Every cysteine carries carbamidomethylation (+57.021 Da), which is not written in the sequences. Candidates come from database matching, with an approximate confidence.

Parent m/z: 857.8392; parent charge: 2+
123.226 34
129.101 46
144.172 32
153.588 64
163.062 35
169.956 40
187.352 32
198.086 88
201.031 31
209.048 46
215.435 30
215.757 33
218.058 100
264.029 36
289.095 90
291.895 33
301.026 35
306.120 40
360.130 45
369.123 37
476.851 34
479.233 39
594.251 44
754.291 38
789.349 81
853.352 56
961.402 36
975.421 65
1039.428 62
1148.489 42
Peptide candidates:
  GCAQCVWVCDNM(+15.99)AK	secure
Calculated mass: 1713.6732 Da; Precursor mass error: -5.4 ppm; Matched intensity: 45%; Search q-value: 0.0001; Protein: 2-oxoglutarate:ferredoxin oxidoreductase, epsilon subunit (forE, A0A0K2G817)
What each peak is: 479.233 = y4; 594.251 = y5; 754.291 = y6; 853.352 = y7; 1039.428 = y8; 218.058 = b2; 289.095 = b3; 961.402 = b8; 129.101 = y1-H2O; 789.349 = y7-CH4SO; 360.130 = internal-CAQ

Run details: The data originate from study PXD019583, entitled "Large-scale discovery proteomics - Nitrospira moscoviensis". Species of origin: Nitrospira moscoviensis. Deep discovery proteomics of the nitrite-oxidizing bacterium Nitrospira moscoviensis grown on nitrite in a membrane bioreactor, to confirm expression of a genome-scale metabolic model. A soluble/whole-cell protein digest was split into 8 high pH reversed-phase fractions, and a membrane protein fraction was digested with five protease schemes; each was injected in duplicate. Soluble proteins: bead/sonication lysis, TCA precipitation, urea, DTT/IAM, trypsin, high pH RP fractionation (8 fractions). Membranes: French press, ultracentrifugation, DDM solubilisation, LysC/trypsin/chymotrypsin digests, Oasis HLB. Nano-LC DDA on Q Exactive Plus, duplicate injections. Recorded for this sample: run type: fraction series; strain: M-1; genome: NZ_CP011801.1; material: cells; medium: NOB mineral salts medium with nitrite; setting: membrane bioreactor, steady state; extract: soluble protein fraction, high pH reversed-phase fractionated; fraction: high pH fraction 4. Protein cleavage by trypsin.